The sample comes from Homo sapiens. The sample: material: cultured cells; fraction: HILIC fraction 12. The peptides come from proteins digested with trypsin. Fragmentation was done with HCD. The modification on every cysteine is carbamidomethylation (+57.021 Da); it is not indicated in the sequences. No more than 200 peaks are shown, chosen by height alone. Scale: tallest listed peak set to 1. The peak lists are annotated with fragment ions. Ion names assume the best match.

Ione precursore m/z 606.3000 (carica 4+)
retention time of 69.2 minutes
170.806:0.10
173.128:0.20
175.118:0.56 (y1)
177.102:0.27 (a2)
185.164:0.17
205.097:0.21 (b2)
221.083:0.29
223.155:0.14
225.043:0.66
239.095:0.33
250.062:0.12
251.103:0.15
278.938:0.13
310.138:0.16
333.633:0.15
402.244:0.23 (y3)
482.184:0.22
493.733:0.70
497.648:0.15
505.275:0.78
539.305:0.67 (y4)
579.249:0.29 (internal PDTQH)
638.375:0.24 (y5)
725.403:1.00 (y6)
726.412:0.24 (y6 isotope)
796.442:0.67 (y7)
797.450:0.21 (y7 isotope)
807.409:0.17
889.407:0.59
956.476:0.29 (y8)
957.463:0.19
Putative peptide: FGPDTQHLVLNENCASVHNLR at M+1
Probability correct: 90%
PTMs: only the fixed ones | Molecular formula: C103H161N33O33S | Calculated mass: 2420.1655 Da | Cleavages seen: 8 of 20 | Taxon: Homo sapiens